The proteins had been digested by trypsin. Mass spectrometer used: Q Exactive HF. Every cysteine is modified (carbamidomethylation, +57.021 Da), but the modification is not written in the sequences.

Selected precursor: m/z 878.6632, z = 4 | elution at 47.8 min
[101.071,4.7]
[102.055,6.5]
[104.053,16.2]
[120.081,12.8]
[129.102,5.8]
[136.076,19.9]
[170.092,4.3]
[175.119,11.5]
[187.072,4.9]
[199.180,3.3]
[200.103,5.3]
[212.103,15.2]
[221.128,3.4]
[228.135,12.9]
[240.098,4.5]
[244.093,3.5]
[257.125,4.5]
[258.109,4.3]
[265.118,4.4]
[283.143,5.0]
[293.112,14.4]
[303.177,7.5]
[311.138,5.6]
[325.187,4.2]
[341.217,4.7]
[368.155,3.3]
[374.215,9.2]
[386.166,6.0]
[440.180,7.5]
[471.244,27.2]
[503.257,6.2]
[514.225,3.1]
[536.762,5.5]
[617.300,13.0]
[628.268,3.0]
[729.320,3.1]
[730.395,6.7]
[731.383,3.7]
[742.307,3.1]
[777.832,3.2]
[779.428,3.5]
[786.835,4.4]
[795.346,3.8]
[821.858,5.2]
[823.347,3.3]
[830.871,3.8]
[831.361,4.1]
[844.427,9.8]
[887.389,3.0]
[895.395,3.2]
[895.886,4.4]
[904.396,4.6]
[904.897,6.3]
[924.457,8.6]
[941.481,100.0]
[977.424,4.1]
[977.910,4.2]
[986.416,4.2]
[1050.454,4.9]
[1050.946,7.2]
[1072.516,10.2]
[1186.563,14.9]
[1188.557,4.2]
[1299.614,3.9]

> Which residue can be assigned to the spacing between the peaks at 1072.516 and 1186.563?
The match is asparagine (N): gap 114.047, residue mass 114.043.

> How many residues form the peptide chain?
A total of 30 residues.

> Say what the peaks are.
175.119: y1 +R | 303.177: y2 +Q | 374.215: y3 +A | 503.257: y4 +E | 617.300: y5 +N | 844.427: y7 +NL | 941.481: y8 +P | 471.244: y8²⁺ | 1072.516: y9 +M | 536.762: y9²⁺ | 1186.563: y10 +N | 187.072: b2 +AD | 258.109: b3 +A | 386.166: b4 +Q | 514.225: b5 +Q | 628.268: b6 +N | 742.307: b7 +N | 795.346: b14²⁺ | 830.871: b15²⁺ +A | 904.396: b16²⁺ +F | 1050.454: b18²⁺ +YE | 924.457: y8-NH3 | 240.098: b3-H2O | 368.155: b4-H2O | 786.835: b14-NH3²⁺ | 821.858: b15-H2O²⁺ | 895.395: b16-H2O²⁺ | 895.886: b16-NH3²⁺ | 977.424: b17-NH3²⁺ | 200.103: int(AQ) | 212.103: int(PN) | 228.135: int(LN) | 244.093: int(DQ) | 257.125: int(QQ) | 265.118: int(YE-CO) | 283.143: int(FY-CO) | 293.112: int(YE) | 311.138: int(FY) | 325.187: int(PNL) | 341.217: int(ILN) | 440.180: int(FYE) | 101.071: immonium Q | 102.055: immonium E | 104.053: immonium M | 120.081: immonium F | 136.076: immonium Y | 904.897: b16²⁺ M+1

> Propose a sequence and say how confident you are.
ADAQQNNFNKDQQSAFYEILNMPNLNEAQR
Assignment confidence: 99%

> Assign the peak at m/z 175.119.
The ion observed at m/z 175.119 is y1. It represents the last residue (R), charge 1+.

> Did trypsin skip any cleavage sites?
Number missed: 1, directly after K10.